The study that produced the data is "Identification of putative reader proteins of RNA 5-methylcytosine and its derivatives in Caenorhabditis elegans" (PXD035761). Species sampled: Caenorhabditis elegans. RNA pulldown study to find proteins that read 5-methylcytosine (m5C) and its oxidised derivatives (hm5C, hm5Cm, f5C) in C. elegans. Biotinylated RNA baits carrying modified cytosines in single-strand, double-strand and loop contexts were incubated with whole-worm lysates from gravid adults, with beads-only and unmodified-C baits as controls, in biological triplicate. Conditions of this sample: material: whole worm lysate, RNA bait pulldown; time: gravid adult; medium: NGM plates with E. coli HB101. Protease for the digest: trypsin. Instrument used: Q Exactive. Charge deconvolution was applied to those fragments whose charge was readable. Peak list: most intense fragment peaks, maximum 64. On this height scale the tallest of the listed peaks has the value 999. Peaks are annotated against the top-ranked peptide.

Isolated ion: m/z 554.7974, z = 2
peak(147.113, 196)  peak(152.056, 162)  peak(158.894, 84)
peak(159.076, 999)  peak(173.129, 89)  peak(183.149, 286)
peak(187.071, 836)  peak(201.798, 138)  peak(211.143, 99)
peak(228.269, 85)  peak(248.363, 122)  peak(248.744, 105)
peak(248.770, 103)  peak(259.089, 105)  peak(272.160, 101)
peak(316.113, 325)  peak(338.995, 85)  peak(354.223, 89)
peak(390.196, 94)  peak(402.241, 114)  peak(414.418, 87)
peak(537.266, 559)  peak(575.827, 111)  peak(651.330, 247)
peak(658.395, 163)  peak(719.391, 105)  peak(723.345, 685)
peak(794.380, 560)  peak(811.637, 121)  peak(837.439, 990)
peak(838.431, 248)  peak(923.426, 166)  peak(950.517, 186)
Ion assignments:
147.113,y1+
159.076,b2+
272.160,b3+
651.330,y5+
837.439,y7+
950.517,y8+
Putative peptide: SAISVEEFVK
Reliability: high
Modified residues: none
Monoisotopic mass: 1107.5812 Da
Share of listed intensity explained: 32%
Protein match: tRNA-uridine aminocarboxypropyltransferase 1 (CELE_Y53C12A.10, B7WNB4)
Protein's organism: Caenorhabditis elegans
Observed mass: 1107.580 Da
Stretches of unproven order: S1-A2, S4-V5, E6-V9